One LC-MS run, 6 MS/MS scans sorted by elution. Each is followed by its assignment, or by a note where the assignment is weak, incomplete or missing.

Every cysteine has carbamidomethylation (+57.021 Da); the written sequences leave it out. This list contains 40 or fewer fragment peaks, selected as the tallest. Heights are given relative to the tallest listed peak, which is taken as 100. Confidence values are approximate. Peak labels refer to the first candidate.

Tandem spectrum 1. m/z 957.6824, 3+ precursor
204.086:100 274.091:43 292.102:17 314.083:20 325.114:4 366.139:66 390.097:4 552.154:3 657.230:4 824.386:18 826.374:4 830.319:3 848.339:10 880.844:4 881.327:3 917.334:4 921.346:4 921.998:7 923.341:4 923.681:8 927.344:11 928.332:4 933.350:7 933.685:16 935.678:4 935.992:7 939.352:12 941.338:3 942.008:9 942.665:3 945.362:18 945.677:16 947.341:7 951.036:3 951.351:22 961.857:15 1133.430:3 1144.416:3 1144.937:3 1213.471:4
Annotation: no ion series assigned
Match: unknown

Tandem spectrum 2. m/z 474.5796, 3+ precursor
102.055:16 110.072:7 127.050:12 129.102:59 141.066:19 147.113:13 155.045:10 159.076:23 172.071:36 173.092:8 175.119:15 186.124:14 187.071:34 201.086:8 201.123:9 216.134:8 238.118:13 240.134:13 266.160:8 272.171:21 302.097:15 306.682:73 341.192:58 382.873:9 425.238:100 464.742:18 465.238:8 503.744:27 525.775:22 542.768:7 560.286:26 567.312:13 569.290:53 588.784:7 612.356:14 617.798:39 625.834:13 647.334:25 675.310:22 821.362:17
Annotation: 129.102 is y1-H2O, 147.113 is y1, 155.045 is b2-NH3, 172.071 is b2, 186.124 is y2-H2O, 525.775 is y11^2+, 560.286 is y12-H2O^2+, 569.290 is y12^2+, 625.834 is y13^2+, 647.334 is y7
Match: GNISTSSKPASTSGK 0.90
Taxon: Homo sapiens
Stretches of unproven order: G1-N2, T5-K8, P9-G14

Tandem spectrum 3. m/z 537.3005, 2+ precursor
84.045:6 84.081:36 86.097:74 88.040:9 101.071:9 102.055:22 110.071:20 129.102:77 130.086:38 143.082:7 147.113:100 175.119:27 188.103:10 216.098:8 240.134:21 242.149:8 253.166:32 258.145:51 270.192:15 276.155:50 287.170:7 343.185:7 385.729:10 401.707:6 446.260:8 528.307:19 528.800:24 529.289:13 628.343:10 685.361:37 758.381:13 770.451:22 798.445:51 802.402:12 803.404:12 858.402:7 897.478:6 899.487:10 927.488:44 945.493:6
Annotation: 84.045 is immonium E-H2O, 84.081 is immonium K-NH3, 86.097 is immonium L/I, 101.071 is immonium Q, 102.055 is immonium E, 129.102 is y1-H2O, 130.086 is y1-NH3, 147.113 is y1, 253.166 is b2-NH3, 258.145 is y2-H2O, 270.192 is b2, 276.155 is y2, 343.185 is b6^2+, 446.260 is y4, 628.343 is b5, 685.361 is b6, 770.451 is a7, 798.445 is b7, 927.488 is b8
Match: LRETQGIEK 0.99
Taxon: Homo sapiens
Stretches of unproven order: L1-R2, E3-Q5

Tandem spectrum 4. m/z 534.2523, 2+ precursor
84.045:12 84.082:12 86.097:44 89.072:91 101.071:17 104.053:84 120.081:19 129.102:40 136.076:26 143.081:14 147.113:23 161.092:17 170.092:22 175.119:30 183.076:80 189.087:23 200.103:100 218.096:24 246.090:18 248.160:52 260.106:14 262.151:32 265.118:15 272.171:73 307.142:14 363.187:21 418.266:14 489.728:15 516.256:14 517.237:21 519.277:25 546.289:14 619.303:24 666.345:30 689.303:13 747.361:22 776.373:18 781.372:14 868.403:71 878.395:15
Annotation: no ion series assigned
Match: unassigned

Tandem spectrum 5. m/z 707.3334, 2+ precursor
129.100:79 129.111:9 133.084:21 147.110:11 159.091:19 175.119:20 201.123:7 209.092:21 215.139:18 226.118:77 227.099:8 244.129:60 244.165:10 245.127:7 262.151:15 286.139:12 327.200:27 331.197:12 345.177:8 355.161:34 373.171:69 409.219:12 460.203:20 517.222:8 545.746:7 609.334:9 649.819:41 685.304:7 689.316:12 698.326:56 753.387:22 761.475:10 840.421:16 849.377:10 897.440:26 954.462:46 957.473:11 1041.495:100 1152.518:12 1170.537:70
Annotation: 175.119 is y1, 201.123 is SL internal, 226.118 is b2-H2O, 227.099 is b2-NH3, 244.129 is b2, 245.127 is y2-NH3, 262.151 is y2, 345.177 is a3, 355.161 is b3-H2O, 373.171 is b3, 409.219 is y3, 460.203 is b4, 517.222 is b5, 609.334 is y5, 649.819 is y13^2+, 698.326 is precursor-H2O^2+, 753.387 is y7, 840.421 is y8, 897.440 is y9, 954.462 is y10, 1041.495 is y11, 1152.518 is b12, 1170.537 is y12
Match: DKESGGSGSSLFSR 0.99
Taxon: Homo sapiens
Stretches of unproven order: G8-S9, S10-L11

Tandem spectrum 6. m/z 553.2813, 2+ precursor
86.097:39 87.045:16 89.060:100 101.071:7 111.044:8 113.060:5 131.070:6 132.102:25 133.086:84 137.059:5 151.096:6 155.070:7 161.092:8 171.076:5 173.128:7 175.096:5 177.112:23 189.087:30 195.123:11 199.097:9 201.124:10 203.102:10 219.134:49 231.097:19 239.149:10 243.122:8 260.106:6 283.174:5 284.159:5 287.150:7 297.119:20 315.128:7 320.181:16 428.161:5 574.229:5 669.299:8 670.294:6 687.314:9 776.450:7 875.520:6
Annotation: 86.097 is immonium L/I, 101.071 is immonium Q, 132.102 is y1, 201.124 is y2-H2O, 219.134 is y2, 297.119 is b3-H2O, 315.128 is b3, 320.181 is y3, 428.161 is b4-H2O, 574.229 is b5, 669.299 is b6-H2O, 687.314 is b6
Match: EGQMQLVTSL 0.99
Taxon: Homo sapiens
Stretches of unproven order: E1-Q3, M4-Q5

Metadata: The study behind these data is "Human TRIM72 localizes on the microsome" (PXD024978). This one is from Homo sapiens. The study asks which vesicles human TRIM72 binds when it is overexpressed in cells. Strep-tagged human TRIM72 was expressed in HEK293T cells and affinity purified, and the microvesicle-containing size exclusion fraction was profiled by proteomics, followed by gene ontology analysis. There is one run and no group comparison. Sample conditions: strain: HEK293T; material: TRIM72-bound microvesicle fraction (size exclusion chromatography); genotype: overexpression of 2xStrep-tagged human TRIM72; time: 48 h after transfection; extract: streptactin affinity purification and size exclusion fraction, FASP digest. Digestion was done with trypsin. Instrument = Q Exactive; fragmentation = HCD.